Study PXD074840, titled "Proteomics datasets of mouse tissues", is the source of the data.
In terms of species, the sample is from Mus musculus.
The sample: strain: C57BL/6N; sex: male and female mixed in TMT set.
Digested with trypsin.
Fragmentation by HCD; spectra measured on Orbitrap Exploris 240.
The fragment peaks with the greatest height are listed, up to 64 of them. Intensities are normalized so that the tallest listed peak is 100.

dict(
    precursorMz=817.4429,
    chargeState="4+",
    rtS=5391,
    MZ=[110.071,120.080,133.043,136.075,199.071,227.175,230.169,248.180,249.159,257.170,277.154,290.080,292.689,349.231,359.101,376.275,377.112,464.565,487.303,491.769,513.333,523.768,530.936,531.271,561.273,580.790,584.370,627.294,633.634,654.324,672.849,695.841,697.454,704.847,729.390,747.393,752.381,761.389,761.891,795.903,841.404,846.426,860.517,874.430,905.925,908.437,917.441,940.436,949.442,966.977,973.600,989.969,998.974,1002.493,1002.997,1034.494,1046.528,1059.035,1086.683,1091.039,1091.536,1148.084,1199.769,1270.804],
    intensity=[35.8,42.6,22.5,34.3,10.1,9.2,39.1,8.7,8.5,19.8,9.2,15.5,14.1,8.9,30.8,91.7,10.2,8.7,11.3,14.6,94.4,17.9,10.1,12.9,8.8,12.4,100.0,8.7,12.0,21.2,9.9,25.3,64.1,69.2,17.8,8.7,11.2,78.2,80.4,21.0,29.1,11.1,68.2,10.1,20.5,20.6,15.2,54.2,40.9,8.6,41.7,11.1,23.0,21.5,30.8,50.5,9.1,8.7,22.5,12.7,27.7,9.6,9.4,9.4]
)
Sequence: (tmt)-RVPAM(ox)MDGGFTLC(cam)ESVAILLYLAHK(tmt)
P(correct): 0.60
Close rivals: (tmt)-RVPAMM(ox)DGGFTLC(cam)ESVAILLYLAHK(tmt) (0.40)
The peaks do not settle the modification site.
Annotation (top candidate): 584.37 y3, 513.33 y2, 376.28 y1, 761.89 b12^2+ iso1, 761.39 b12^2+, 704.85 b11^2+, 860.52 y5, 697.45 y4, 940.44 b15-H2O^2+, 1034.49 b17^2+, 120.08 F immonium, 973.60 y6, 949.44 b15^2+, 230.17 whole tag, 110.07 H immonium, 136.08 Y immonium, 359.10 internal C(cam)ES-H2O, 841.40 b13^2+, 1091.54 b18^2+ iso1, 695.84 b11-H2O^2+, 998.97 b16^2+, 133.04 C(cam) immonium, 1086.68 y7, 654.32 b10^2+, 905.93 b14^2+, 257.17 y2^2+, 523.77 b7^2+, 290.08 internal C(cam)E, 292.69 y3^2+, 1091.04 b18^2+, 580.79 b9^2+, 487.30 y6^2+, 752.38 b12-H2O^2+, 989.97 b16-H2O^2+, 377.11 internal C(cam)ES, 1199.77 y8, 1270.80 y9, 277.15 internal LY, 227.18 internal IL, 1046.53 b7, 349.23 y4^2+, 249.16 internal LY-CO